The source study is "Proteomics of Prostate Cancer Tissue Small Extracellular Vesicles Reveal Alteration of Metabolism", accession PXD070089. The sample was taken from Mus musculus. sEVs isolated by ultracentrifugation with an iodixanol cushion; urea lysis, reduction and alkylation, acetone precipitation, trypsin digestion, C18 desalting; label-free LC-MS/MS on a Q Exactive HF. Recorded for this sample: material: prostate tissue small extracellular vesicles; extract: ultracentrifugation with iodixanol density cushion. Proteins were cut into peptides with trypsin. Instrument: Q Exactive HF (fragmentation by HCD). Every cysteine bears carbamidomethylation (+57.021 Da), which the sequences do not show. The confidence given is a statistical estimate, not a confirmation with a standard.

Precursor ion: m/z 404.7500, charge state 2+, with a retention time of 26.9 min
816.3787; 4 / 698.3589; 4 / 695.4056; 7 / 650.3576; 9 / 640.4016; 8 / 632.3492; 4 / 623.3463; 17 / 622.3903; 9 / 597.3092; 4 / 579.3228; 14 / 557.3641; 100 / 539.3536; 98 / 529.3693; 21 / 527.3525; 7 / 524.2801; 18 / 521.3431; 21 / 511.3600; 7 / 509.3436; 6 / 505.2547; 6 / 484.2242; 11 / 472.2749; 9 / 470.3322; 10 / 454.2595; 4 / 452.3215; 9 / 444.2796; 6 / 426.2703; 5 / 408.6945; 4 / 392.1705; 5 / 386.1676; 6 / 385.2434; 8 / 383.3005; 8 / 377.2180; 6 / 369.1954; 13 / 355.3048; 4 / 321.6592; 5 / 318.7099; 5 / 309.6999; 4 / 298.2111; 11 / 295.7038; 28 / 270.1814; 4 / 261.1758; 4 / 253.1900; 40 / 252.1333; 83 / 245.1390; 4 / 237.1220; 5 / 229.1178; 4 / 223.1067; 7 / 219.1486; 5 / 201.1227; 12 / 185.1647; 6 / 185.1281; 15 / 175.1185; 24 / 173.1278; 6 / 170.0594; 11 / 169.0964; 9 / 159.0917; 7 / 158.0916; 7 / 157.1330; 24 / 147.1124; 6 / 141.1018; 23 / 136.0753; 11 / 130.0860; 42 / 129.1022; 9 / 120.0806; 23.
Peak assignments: none made
Putative peptide: unknown
Precursor neutral mass: 807.485 Da